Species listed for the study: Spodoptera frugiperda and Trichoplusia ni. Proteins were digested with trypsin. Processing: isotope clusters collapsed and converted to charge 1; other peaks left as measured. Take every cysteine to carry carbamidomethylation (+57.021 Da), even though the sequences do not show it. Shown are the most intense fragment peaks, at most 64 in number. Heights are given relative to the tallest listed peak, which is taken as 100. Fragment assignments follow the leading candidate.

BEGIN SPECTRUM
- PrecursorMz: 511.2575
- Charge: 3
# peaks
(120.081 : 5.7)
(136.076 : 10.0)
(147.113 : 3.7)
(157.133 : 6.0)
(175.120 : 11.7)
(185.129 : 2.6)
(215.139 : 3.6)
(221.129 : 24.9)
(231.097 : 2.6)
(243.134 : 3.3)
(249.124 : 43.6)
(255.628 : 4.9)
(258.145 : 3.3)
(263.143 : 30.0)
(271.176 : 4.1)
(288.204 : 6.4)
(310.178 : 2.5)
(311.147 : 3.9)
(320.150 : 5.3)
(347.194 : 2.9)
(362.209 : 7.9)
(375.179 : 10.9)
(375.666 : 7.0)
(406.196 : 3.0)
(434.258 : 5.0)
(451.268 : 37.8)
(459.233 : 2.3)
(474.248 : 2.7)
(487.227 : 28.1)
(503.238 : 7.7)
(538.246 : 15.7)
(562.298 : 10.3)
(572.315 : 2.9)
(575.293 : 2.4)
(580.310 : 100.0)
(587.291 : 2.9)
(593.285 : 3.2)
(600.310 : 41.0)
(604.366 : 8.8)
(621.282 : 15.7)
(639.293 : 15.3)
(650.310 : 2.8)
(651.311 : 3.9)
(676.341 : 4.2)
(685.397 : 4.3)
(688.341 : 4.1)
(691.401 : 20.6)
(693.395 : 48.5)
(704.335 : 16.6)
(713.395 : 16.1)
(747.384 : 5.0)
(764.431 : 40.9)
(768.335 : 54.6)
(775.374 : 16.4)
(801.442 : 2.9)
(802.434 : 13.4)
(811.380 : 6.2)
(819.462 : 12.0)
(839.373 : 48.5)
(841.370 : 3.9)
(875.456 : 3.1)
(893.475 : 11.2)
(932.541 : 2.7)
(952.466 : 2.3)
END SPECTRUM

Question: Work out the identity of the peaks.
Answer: 175.120 is y1 +R, 288.204 is y2 +L, 451.268 is y3 +Y, 580.310 is y4 +E, 693.395 is y5 +I, 764.431 is y6 +A, 893.475 is y7 +E, 375.179 is b3 +RM(ox)A, 538.246 is b4 +Y, 639.293 is b5 +T, 320.150 is b5++, 768.335 is b6 +E, 839.373 is b7 +A, 952.466 is b8 +I, 271.176 is y2-NH3, 562.298 is y4-H2O, 875.456 is y7-H2O, 474.248 is b4-CH4SO, 575.293 is b5-CH4SO, 621.282 is b5-H2O, 311.147 is b5-H2O++, 704.335 is b6-CH4SO, 375.666 is b6-H2O++, 775.374 is b7-CH4SO, 811.380 is a7, 157.133 is AI-CO internal, 185.129 is AI internal, 215.139 is IE-CO internal, 231.097 is TE internal, 243.134 is IE internal, 406.196 is IEY internal, 136.076 is imm. Y

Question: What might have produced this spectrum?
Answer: RM(ox)AYTEAIEYLR (confidence 0.99)

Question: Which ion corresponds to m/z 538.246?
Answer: The ion at m/z 538.246 is b4, corresponding to the first 4 residues (RMAY), charge 1+.